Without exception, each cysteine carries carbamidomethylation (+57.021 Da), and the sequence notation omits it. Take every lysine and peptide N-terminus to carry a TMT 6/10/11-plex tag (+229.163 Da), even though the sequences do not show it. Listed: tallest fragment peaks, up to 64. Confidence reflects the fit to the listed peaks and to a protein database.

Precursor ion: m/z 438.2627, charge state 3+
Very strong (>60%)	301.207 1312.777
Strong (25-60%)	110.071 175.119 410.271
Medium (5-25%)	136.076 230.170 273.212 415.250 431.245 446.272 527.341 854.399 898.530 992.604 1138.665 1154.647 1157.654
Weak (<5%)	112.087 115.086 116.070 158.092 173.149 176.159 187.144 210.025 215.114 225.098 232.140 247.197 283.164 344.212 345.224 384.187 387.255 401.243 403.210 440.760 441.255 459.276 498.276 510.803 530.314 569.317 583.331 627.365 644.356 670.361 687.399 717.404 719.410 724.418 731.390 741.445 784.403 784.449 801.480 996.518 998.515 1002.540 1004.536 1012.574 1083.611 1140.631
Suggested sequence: ANPPGKDR
Certainty: good, 95%
Not ruled out: n/a
Monoisotopic mass: 1311.7665 Da
Explained intensity: 60%
Cleavages seen: 4 of 7
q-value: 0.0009
From protein: Spectrin beta chain, non-erythrocytic 2 (SPTBN2, O15020)
Position in protein: 921-928
Observed mass: 1311.766 Da
Labelled peaks: {"prec": 1312.777, "b1": 301.207, "y1": 175.119, "b2": 415.250, "intact tag": 230.170, "a1": 273.212, "y6": 898.530, "b7": 1138.665, "y5-NH3": 784.449, "y7": 1012.574, "imm. R-NH3": 112.087, "a2": 387.255, "y1-NH3": 158.092, "y5++": 401.243, "int(GKD)": 530.314, "y6-NH3++": 441.255, "y6-H2O++": 440.760, "y5": 801.480, "int(PPGKD)": 724.418, "y7-NH3++": 498.276, "int(PGKD)": 627.365, "y4-NH3": 687.399}

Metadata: This one is from Homo sapiens. Pilot study mapping proteome and phosphoproteome changes in Barrett's esophagus lesions versus paired adjacent normal squamous tissue and biopsies from non-Barrett's patients. Two cohorts of ten biopsies each (discovery, deeply fractionated; validation, shallow) were TMT-multiplexed, with phosphopeptide enrichment. The sample: material: esophageal biopsy; multiplexed: Barrett's esophagus, paired adjacent normal and non-Barrett's control biopsies. Cleavage enzyme: trypsin. Acquisition was done on Q Exactive HF-X. Fragments with a clear isotope pattern were recalculated as singly charged ions.